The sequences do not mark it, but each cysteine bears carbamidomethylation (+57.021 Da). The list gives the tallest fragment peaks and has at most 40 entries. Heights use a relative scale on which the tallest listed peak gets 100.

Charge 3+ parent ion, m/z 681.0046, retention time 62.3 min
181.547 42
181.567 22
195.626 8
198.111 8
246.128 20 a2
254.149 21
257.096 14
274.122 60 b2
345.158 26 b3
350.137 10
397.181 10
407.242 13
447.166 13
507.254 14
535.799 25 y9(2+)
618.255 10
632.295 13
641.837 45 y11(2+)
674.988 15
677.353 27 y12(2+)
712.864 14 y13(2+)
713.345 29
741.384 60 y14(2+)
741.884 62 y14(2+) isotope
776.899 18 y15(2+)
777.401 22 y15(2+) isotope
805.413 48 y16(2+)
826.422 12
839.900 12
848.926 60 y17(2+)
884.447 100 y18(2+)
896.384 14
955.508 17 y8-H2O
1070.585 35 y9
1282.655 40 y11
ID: LCASGAGAAPDPAVEEIREK (prob. 0.90)
Modifications: only the fixed ones | Calculated monoisotopic mass: 2039.9946 Da | Error: -1.3 ppm | Explained intensity: 71% | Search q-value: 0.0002 | Protein: Cytosolic Fe-S cluster assembly factor NUBP1 (Nubp1, Q9R060) | Protein positions: 30-49 | Protein's organism: Mus musculus | Neutral mass: 2039.992 Da | Order taken from the database: L1-C2, P10-D11, P12-K20

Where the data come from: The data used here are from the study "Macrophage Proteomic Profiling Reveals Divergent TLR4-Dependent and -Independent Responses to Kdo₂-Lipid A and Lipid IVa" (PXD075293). The sample material stems from Mus musculus. The digestion used trypsin. Fragmentation: HCD; instrument: LTQ Orbitrap Elite.